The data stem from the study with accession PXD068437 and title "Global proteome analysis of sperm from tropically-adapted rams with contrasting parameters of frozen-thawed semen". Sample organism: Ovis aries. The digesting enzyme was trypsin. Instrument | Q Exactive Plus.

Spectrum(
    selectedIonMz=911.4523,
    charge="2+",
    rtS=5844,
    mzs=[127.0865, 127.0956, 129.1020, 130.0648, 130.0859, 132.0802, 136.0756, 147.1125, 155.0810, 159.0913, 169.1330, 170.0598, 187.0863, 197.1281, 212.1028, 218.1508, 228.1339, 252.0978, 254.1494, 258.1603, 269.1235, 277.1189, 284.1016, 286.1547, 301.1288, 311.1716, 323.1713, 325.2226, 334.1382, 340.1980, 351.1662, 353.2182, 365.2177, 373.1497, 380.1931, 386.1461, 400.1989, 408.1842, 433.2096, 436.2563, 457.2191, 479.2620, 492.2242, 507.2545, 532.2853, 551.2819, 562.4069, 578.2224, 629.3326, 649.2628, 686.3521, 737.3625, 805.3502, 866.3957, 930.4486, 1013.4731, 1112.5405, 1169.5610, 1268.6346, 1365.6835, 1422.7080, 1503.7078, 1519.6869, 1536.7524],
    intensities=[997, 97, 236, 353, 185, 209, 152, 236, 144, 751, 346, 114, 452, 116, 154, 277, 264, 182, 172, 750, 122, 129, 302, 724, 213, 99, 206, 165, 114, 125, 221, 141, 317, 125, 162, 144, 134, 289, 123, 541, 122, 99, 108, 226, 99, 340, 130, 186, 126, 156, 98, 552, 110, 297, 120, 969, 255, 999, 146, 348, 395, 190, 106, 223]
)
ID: VWNGPVGVFEWDAFAK
Reliability: 0.99
Molecular formula: C89H120N20O22
Precursor mass error: +0.8 ppm
Bonds covered: 14 of 15
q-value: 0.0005
Neutral mass: 1820.890 Da
Cleavage: one end was not made by the enzyme
Order taken from the database: V1-W2
Identified fragments:
127.09  internal GP-CO
129.10  y1-H2O
130.09  y1-NH3
147.11  y1
155.08  internal GP
159.09  immonium W
169.13  internal PV-CO
197.13  internal PV
218.15  y2
254.15  internal GPV
258.16  a2
269.12  internal NGP
277.12  internal FE
286.15  b2
301.13  internal WN
311.17  internal GPVG
334.14  internal DAF
353.22  internal PVGV
365.22  y3
373.15  internal WDA
400.20  b3
433.21  internal GVFE
436.26  y4
457.22  b4
551.28  y5
578.22  internal FEWD
629.33  internal PVGVFE
737.36  y6
866.40  y7
1013.47  y8
1112.54  y9
1169.56  y10
1268.63  y11
1365.68  y12
1422.71  y13
1536.75  y14